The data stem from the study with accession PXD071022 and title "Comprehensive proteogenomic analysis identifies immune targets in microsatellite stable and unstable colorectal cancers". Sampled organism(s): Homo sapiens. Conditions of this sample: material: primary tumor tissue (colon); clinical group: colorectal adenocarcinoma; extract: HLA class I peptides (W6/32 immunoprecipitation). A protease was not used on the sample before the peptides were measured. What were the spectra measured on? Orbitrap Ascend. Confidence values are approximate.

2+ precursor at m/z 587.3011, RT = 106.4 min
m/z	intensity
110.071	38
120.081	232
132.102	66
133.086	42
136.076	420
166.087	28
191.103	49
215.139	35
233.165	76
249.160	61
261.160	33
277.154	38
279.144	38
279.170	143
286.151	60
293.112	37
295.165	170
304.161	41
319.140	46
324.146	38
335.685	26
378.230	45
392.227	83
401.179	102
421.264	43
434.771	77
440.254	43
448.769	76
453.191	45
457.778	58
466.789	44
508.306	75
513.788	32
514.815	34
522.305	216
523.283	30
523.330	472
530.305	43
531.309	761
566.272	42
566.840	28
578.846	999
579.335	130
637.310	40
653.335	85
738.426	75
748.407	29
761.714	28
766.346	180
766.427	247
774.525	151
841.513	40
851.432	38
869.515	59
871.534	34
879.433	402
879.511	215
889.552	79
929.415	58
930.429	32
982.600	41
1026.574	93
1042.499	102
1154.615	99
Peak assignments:
136.076  imm. Y
879.433  b7
766.346  b6
295.165  y2
1042.499  b8
132.102  y1
453.191  b3
566.272  b4
637.310  b5
110.071  imm. H
324.146  b2
277.154  y2-H2O
Peptide call: WHELAELYI
Confidence: 0.99
Calculated mass: 1172.5866 Da
Precursor mass error: +0.9 ppm
Intensity explained: 22%
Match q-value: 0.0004
Protein: ER membrane protein complex subunit 2 (EMC2, Q15006)
Location: 158-166
Observed mass: 1172.588 Da
Order taken from the database: W1-H2